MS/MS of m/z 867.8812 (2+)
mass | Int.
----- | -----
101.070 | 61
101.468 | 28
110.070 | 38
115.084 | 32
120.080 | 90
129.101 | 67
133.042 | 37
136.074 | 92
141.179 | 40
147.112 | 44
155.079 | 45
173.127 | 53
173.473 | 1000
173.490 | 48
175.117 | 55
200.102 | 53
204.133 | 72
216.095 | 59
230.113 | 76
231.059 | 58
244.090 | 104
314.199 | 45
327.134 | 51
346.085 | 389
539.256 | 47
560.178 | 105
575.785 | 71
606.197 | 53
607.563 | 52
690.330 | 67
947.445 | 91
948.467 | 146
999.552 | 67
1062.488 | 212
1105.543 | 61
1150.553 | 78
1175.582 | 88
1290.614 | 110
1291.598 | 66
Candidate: DDDVDIDGTVEEDLGK
Confidence: very strong, 99%
Modifications: none | Mass error: -0.0 ppm | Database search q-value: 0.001 | Observed mass: 1733.748 Da | Cleavage: one end was not made by the enzyme
Peak assignments: y1 +K at 147.112, y2 +G at 204.133, y6 at 690.330, y9 +GTV at 947.445, y10 +D at 1062.488, y11 +I at 1175.582, y12 +D at 1290.614, b2 +DD at 231.059, b3 +D at 346.085, b5 +VD at 560.178, y1-H2O at 129.101

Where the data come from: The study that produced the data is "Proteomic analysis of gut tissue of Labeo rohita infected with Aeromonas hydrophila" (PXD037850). The specimen is from Labeo rohita. Experimental condition: material: intestine tissue; treatment: vehicle (PBS injection); time: 48 hours post infection. Proteins were proteolysed with trypsin. Acquisition details: instrument Orbitrap Fusion, fragmentation HCD.